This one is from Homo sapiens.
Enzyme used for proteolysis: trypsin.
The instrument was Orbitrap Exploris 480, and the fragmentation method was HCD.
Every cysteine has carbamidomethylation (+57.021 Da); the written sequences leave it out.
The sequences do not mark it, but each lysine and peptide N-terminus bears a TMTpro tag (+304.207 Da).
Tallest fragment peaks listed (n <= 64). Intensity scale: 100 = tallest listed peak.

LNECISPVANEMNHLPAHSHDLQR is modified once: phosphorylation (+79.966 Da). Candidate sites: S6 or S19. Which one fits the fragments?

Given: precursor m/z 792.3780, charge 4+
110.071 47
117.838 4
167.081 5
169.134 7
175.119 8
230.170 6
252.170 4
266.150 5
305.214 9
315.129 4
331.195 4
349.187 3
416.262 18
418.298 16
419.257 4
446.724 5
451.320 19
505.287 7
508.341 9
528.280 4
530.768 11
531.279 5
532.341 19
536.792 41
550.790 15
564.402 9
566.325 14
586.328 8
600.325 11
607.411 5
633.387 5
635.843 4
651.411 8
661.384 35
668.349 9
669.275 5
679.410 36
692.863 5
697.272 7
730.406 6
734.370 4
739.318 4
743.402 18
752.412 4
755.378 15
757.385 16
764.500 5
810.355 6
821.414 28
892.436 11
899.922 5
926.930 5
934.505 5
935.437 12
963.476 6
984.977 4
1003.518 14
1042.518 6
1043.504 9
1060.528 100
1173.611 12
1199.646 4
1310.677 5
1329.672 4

y6+ at 755.378, y9+ at 1060.528 and y10+ at 1173.611 can be explained by S6 but not by S19. Result: site S6, LNECIS(ph)PVANEMNHLPAHSHDLQR.

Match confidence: 99%
Fragment matches:
* 110.071 = immonium H
* 175.119 = y1+
* 266.150 = y4++
* 305.214 = cleaved tag
* 315.129 = internal-ANE
* 416.262 = y3+
* 418.298 = b1+
* 446.724 = y7++
* 530.768 = y9++
* 532.341 = b2+
* 633.387 = a3+
* 661.384 = b3+
* 668.349 = y5+
* 755.378 = y6+
* 821.414 = b4+
* 892.436 = y7+
* 899.922 = y15++
* 926.930 = y16-NH3++
* 934.505 = b5+
* 935.437 = y16++
* 963.476 = y8+
* 984.977 = y17++
* 1003.518 = b6-H3PO4+
* 1042.518 = y9-H2O+
* 1043.504 = y9-NH3+
* 1060.528 = y9+
* 1173.611 = y10+
* 1199.646 = b8-H3PO4+
* 1310.677 = y11+